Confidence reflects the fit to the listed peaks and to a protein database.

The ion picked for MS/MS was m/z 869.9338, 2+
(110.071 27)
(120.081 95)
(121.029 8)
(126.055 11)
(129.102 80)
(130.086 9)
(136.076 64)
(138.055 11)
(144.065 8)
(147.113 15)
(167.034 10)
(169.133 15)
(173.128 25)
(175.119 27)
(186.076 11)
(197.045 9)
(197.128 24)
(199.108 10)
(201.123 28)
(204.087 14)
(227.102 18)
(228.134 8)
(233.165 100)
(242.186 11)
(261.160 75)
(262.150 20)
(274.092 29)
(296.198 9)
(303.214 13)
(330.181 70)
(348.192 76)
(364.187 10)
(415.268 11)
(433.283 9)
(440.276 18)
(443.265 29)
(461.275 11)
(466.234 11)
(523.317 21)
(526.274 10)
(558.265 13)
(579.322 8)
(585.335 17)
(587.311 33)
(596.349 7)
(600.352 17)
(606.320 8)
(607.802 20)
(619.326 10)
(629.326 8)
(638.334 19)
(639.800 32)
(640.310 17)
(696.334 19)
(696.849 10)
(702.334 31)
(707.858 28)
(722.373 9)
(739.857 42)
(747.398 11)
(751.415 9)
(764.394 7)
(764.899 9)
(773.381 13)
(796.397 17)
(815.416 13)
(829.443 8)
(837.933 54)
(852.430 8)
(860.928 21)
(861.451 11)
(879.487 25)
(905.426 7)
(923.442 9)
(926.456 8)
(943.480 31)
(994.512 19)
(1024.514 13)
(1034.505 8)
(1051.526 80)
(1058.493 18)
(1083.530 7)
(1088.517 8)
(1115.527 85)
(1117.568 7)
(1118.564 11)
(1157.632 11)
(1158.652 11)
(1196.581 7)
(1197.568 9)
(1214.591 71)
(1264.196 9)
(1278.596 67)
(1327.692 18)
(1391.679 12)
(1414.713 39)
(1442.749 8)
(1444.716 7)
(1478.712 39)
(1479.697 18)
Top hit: FLSLYGDQIDM[Oxidation]HRK (0.99)
Mods: oxidation on M11
Calculated monoisotopic mass: 1737.8508 Da
Explained intensity: 70%
Precursor neutral mass: 1737.853 Da
Order not fixed by the main ion series: F1-L2
Fragment ions: imm. H (110.071), imm. F (120.081), y1-H2O (129.102), y1-NH3 (130.086), imm. Y (136.076), y1 (147.113), int(LS-CO) (173.128), int(LS) (201.123), a2 (233.165), b2 (261.160), y2 (303.214), b3-H2O (330.181), b3 (348.192), int(SLY) (364.187), a4 (433.283), y3 (440.276), b4-H2O (443.265), b4 (461.275), y9++ (558.265), y4 (587.311), b5-H2O (606.320), y10-CH4SO++ (607.802), y5-CH4SO (638.334), y10++ (639.800), y11++ (696.334), y5 (702.334), y12-CH4SO++ (707.858), y12++ (739.857), b7 (796.397), y6 (815.416), parent-CH4SO++ (837.933), parent-H2O++ (860.928), y7-NH3 (926.456), y7 (943.480), y8-CH4SO (994.512), y9-CH4SO (1051.526), y8 (1058.493), y9 (1115.527), y10-CH4SO (1214.591), y10 (1278.596), y11 (1391.679), y12-CH4SO (1414.713), y12 (1478.712)

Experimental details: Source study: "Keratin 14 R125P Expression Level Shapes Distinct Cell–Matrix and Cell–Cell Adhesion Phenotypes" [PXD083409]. Sample species: Homo sapiens. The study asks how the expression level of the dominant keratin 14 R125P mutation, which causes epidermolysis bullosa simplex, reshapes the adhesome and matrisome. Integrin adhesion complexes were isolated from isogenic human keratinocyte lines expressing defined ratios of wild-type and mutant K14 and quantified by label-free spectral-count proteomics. Sample details: material: integrin adhesion complexes from keratinocytes; time: 72 h culture; extract: DTBP-crosslinked integrin adhesion complex isolation, in-gel trypsin digestion. Proteins were cut into peptides with trypsin. What were the spectra measured on? Q Exactive HF.